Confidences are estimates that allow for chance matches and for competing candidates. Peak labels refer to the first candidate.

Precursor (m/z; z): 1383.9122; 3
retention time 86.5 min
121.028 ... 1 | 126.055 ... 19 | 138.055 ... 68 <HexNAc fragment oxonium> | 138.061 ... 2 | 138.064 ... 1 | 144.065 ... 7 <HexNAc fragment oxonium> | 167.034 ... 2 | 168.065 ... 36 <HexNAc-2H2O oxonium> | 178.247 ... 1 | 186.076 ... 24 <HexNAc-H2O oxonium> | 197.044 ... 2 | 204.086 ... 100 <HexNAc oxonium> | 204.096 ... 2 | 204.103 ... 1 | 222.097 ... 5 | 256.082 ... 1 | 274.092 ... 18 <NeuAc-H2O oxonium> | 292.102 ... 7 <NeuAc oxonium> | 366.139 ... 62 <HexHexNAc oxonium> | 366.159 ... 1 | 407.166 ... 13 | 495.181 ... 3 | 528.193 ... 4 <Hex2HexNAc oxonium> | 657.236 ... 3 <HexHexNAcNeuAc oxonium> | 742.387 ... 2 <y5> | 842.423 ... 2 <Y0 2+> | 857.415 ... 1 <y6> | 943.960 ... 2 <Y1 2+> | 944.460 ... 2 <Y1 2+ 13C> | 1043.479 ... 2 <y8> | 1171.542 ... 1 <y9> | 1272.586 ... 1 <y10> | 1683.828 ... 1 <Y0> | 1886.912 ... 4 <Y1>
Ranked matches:
1. LANLTQGEDQYYLR with an N-glycan of about 2466 Da, composition not settled [probable]
Neutral mass: 4148.715 Da

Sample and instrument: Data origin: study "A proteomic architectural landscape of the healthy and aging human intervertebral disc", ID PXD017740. This one is from Homo sapiens. The sample: material: intervertebral disc; extract: 4M guanidine hydrochloride extract, tryptic peptides; fraction: high pH reversed-phase fraction 2. The protein sample was treated with trypsin for digestion. Run on Orbitrap Fusion Lumos, fragmented with HCD.